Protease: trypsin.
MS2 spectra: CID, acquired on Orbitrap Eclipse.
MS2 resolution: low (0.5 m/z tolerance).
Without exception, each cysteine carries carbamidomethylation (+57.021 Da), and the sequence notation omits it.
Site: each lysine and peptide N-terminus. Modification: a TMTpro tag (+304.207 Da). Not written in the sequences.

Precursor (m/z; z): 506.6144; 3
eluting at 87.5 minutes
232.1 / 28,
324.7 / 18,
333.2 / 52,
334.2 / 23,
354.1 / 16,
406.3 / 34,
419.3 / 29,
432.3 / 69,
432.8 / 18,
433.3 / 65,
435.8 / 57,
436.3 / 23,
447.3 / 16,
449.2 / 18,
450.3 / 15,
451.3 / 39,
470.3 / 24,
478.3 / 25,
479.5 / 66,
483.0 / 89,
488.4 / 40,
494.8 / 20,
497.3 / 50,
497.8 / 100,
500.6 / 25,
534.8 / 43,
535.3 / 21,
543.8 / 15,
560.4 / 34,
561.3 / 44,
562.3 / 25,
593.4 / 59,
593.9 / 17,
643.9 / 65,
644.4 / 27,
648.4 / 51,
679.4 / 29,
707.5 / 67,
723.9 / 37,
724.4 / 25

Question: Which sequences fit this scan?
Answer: LAAFYSEVTGR
Est. probability: 99%
Runners-up: nothing close

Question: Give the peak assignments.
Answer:
- 232.1: y2
- 333.2: y3
- 432.3: y4
- 561.3: y5
- 648.4: y6
- 324.7: y6++
- 406.3: y7++
- 560.4: b3
- 707.5: b4
- 435.8: b5++
- 479.5: b6++
- 543.8: b7++
- 593.4: b8++
- 643.9: b9++
- 470.3: b6-H2O++
- 500.6: precursor-H2O+++

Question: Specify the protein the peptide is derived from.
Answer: Glyoxalase-like domain-containing protein (KY5_7568, A0A291QM45), residues 17 to 27.